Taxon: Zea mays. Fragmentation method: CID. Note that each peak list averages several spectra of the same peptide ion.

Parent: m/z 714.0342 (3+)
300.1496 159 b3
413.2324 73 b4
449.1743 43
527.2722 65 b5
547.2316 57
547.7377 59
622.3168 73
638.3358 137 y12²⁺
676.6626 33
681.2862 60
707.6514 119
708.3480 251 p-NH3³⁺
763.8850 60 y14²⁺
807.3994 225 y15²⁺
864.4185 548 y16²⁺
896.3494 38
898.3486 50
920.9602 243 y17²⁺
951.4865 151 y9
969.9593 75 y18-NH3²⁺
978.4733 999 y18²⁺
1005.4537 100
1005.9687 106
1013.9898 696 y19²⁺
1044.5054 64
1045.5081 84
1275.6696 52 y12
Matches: {"IADLNSNHPNISSTTVLDTK": 0.90}
Chemical formula: C90H150N26O34
Theoretical neutral mass: 2139.0808 Da
Matched intensity: 81%
Stretches of unproven order: N7-H8, P9-I11, S12-K20